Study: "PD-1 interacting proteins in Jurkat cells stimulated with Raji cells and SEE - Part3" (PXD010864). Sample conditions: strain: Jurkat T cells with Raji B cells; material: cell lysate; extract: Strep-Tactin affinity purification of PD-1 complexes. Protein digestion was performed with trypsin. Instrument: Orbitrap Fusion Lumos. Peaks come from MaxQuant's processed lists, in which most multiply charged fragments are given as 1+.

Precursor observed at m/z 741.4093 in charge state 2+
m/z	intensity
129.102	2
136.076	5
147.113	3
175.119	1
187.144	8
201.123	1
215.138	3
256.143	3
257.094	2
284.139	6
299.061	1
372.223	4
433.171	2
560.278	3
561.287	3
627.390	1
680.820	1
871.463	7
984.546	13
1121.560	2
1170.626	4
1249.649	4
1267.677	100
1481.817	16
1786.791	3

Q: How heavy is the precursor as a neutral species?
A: The m/z less the proton mass (1.00728), all multiplied by 2, is 1480.804 Da.

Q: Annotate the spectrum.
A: 129.102: y1-H2O; 147.113: y1; 187.144: a2; 215.138: b2; 256.143: internal PW-CO; 284.139: internal PW; 372.223: y3; 627.390: y5; 871.463: y7; 984.546: y8; 1170.626: y9; 1267.677: y10; 1481.817: precursor

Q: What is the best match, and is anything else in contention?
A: TIPWLEDRVPQK
Chance of being right: 0.99

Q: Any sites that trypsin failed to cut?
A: Number missed: 1, directly after R8.

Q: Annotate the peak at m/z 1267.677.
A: m/z 1267.677 is identified as y10, representing the last 10 residues (PWLEDRVPQK), charge 1+.

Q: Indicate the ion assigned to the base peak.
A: m/z 1267.677 corresponds to y10, i.e. the last 10 residues (PWLEDRVPQK), charge 1+.